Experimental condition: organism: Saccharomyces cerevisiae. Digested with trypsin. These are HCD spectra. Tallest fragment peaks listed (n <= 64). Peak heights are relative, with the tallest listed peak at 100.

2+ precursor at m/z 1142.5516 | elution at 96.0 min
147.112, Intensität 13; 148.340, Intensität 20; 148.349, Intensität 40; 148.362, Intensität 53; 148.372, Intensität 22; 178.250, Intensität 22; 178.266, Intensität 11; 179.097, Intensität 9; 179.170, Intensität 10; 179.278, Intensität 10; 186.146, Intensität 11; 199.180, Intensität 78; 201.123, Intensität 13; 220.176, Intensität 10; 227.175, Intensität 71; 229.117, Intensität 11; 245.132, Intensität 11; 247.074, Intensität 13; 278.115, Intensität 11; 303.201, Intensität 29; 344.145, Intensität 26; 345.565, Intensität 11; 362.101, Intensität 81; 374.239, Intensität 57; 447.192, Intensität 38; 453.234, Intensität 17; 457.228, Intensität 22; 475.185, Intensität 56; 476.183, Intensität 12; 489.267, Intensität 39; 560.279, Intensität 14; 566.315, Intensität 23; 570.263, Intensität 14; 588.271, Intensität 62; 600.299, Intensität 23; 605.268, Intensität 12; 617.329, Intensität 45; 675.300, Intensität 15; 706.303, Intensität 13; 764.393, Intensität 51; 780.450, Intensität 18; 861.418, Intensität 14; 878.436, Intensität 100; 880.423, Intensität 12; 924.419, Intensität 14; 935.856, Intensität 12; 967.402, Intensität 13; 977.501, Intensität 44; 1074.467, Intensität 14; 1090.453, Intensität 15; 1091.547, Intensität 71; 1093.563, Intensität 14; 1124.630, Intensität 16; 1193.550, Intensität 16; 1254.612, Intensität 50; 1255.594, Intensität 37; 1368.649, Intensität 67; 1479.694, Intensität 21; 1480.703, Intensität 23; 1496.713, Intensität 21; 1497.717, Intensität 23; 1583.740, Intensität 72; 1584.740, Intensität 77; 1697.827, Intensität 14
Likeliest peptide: LIMDDISQNYNVNFQDAGVK, probability 99%
PTMs: none
Formula: C99H154N26O34S
Calculated monoisotopic mass: 2283.0841 Da
Precursor mass error: +2.0 ppm
Neutral mass: 2283.089 Da
Stretches of unproven order: M3-D5, G18-V19
Peak assignments: [(147.112, "y1"), (303.201, "y3"), (374.239, "y4"), (489.267, "y5"), (617.329, "y6"), (764.393, "y7"), (878.436, "y8"), (977.501, "y9"), (1091.547, "y10"), (1254.612, "y11"), (1368.649, "y12"), (1496.713, "y13"), (1583.740, "y14"), (227.175, "b2"), (588.271, "b5"), (1193.550, "b10"), (600.299, "y6-NH3"), (861.418, "y8-NH3"), (1479.694, "y13-NH3"), (570.263, "b5-H2O"), (199.180, "a2"), (560.279, "a5"), (201.123, "int IS"), (229.117, "int DI"), (245.132, "int IM"), (247.074, "int MD"), (278.115, "int NY"), (344.145, "int DDI"), (362.101, "int MDD"), (475.185, "int IMDD"), (1480.703, "y13-NH3 M+1"), (1497.717, "y13 M+1"), (1584.740, "y14 M+1")]